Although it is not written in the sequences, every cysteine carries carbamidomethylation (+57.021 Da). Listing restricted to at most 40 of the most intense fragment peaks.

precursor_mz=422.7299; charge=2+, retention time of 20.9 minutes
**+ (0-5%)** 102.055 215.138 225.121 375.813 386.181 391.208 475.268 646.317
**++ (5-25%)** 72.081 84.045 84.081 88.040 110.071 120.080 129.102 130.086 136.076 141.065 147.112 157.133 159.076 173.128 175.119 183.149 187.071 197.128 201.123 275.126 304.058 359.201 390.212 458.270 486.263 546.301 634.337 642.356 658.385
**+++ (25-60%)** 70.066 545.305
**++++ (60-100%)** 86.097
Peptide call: DALSVSPR
Certainty: 0.98
PTMs: none | Chemical formula: C35H61N11O13 | Theoretical neutral mass: 843.4450 Da | Error: +0.3 ppm | Share of listed intensity explained: 60% | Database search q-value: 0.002 | Neutral mass: 843.445 Da | Cleavage: one end was not made by the enzyme | Stretches of unproven order: D1-A2, S6-P7
Peak identities: y(1) 175.119; y(3) 359.201; y(4) 458.270; y(5) 545.305; y(6) 658.385; b(2) 187.071; b(5) 486.263; a(1) 88.040; a(2) 159.076; LS-CO internal 173.128; LS internal 201.123; P immonium 70.066; V immonium 72.081; L/I immonium 86.097

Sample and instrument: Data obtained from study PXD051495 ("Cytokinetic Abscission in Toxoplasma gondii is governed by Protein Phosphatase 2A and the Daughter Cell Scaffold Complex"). The sample is from Toxoplasma gondii. The study characterizes a predicted protein phosphatase 2A complex (PP2A-2) and Daughter Cell Scaffold proteins needed for cytokinetic abscission in Toxoplasma gondii tachyzoites. Co-immunoprecipitation of epitope-tagged PP2A-A2 (myc) and PP2A-C2 (Ty) from conditional knockdown strains, with the parental DiCre strain as control, was analysed by mass spectrometry to find interacting partners, in one biological replicate; the soluble input fraction was also analysed. Peptides were generated by digestion with trypsin. Instrument for these spectra: Q Exactive HF.